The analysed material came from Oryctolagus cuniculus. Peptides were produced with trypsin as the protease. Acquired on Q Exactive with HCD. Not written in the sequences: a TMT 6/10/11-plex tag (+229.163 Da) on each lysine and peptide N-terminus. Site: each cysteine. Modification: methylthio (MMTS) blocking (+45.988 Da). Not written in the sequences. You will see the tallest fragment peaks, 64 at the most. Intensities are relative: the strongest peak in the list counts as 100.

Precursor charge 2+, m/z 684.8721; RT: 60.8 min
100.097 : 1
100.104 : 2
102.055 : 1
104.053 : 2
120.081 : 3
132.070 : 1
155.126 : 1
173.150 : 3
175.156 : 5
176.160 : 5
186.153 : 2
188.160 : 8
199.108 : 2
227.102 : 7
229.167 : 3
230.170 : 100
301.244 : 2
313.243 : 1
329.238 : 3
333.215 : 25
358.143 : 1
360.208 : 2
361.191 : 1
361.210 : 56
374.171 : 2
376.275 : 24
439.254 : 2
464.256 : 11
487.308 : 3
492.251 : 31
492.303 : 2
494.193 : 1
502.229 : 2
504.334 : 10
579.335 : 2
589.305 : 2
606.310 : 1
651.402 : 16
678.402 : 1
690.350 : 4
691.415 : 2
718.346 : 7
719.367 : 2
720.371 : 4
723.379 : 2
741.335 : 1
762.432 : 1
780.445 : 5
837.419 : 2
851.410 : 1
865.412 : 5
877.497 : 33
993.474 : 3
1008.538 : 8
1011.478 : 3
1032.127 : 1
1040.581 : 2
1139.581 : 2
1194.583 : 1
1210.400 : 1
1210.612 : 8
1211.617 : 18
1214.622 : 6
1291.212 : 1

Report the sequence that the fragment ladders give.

Precursor record: m/z 684.8721 | charge 2+ | neutral mass 1367.730 Da.

y ions read from the C-terminal end; the starting point is water plus a proton (19.018):
y1 376.275: +357.257 = K(+229.16)
y2 504.334: +128.059 = Q
y3 651.402: +147.068 = F
y4 780.445: +129.043 = E
y5 877.497: +97.052 = P
y6 1008.538: +131.041 = M
Taking the last y ion from MH+ leaves 360.20 = M with the terminal +229.16

From a start of one proton (1.007), the b ions read from the N-terminal end:
b1 361.210: +360.203 = M with the terminal +229.16
b2 492.251: +131.041 = M
b3 589.305: +97.054 = P
b4 718.346: +129.041 = E
b5 865.412: +147.066 = F
b6 993.474: +128.062 = Q
MH+ less water exceeds the last b ion by 357.25, corresponding to K(+229.16)

Match: MMPEFQK, calculated mass 1367.735 Da.

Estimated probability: 90%
Fragment ions:
- imm. E, 102.055
- imm. M, 104.053
- imm. F, 120.081
- internal PE-CO, 199.108
- internal PE, 227.102
- cleaved tag, 230.170
- a1, 333.215
- internal MPE, 358.143
- b1, 361.210
- internal PEF, 374.171
- y1, 376.275
- y5(2+), 439.254
- a2, 464.256
- y2-NH3, 487.308
- b2, 492.251
- internal PEFQ, 502.229
- y2, 504.334
- b3, 589.305
- y3, 651.402
- a4, 690.350
- b4, 718.346
- y4-H2O, 762.432
- y4, 780.445
- a5, 837.419
- b5, 865.412
- y5, 877.497
- b6, 993.474
- y6, 1008.538